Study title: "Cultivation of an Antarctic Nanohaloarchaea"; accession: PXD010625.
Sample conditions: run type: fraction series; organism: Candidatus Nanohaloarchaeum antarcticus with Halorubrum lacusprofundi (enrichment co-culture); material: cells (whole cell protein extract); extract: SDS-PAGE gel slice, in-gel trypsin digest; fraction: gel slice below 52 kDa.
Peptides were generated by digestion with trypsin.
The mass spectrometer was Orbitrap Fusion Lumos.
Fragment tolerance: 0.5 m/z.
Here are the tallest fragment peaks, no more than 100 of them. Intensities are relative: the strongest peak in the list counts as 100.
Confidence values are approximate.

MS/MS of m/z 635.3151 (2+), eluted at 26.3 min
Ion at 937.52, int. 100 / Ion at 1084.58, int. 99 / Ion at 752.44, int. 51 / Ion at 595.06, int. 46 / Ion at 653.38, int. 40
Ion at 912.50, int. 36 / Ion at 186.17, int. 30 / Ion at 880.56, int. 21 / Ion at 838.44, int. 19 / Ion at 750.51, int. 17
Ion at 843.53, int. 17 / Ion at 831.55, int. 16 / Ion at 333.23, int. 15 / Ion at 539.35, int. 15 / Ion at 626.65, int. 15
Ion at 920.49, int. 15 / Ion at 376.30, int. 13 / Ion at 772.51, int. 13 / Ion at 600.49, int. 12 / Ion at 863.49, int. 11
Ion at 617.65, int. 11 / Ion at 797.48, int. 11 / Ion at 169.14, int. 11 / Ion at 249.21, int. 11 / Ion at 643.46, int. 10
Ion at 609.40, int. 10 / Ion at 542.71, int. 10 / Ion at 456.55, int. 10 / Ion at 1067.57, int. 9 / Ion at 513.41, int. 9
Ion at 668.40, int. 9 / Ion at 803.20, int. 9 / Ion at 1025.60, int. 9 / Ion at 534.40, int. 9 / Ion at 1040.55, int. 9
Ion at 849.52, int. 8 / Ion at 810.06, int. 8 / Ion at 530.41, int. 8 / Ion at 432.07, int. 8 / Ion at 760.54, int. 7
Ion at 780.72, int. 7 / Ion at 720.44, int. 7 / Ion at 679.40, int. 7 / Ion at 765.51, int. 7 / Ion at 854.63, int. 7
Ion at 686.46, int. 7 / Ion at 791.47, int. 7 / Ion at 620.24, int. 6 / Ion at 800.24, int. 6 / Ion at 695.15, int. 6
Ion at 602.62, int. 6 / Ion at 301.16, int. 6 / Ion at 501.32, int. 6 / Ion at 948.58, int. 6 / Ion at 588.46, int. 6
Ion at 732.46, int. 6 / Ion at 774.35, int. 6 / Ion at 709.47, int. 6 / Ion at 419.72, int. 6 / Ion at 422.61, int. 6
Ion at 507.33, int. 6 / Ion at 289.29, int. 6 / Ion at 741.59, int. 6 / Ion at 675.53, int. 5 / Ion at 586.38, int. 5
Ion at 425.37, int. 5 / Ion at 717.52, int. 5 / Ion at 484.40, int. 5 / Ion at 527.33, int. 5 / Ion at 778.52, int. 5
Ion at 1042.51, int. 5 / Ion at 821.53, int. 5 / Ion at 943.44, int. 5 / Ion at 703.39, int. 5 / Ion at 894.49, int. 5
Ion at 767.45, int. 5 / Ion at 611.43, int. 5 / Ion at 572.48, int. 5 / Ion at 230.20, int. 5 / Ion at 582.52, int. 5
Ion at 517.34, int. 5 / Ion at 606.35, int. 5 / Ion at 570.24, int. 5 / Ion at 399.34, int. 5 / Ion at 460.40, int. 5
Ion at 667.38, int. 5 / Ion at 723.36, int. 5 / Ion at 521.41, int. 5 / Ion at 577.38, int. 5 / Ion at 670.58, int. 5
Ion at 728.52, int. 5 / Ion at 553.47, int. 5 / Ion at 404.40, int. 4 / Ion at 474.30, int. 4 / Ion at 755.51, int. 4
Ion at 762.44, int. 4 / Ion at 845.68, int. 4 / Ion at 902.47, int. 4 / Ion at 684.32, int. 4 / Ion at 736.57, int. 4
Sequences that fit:
1. GQFGQVNYSAAK | confident, 99%
Mods: none
Monoisotopic mass: 1268.6149 Da
Intensity explained: 43%
Bond coverage: 8 of 11
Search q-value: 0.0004
Measured neutral mass: 1268.616 Da
Order not fixed by the main ion series: G1-Q2, A10-K12
What each peak is:
169.14: b2-17
186.17: b2
289.29: y3
333.23: b3
376.30: y4
501.32: b5-17
521.41: y5-18
539.35: y5
626.65: precursor-18^2
653.38: y6
703.39: a7
752.44: y7
863.49: y8-17
880.56: y8
894.49: b8
920.49: y9-17
937.52: y9
1067.57: y10-17
1084.58: y10